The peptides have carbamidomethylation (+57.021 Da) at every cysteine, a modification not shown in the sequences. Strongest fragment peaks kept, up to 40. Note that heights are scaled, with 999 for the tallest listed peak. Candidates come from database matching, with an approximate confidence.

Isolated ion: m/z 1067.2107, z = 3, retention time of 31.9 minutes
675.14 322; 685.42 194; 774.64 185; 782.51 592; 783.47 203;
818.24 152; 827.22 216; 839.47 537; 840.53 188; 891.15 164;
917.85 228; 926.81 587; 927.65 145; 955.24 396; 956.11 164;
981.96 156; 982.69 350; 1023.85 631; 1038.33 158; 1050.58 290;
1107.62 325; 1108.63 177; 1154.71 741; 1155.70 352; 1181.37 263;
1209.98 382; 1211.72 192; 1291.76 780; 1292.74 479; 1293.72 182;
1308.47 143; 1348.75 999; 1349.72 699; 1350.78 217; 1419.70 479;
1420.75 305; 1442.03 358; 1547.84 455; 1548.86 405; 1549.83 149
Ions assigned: nothing assigned
Potential peptides: unknown
Measured neutral mass: 3198.610 Da

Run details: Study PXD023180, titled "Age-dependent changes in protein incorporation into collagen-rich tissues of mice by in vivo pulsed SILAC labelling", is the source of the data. Origin (species): Mus musculus. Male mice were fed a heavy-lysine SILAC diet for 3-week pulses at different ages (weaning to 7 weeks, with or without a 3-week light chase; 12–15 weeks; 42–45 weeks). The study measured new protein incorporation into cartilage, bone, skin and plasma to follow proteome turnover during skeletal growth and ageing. Protease: trypsin. Precursors were fragmented using CID. Expect fragment mass errors of up to 0.5 m/z.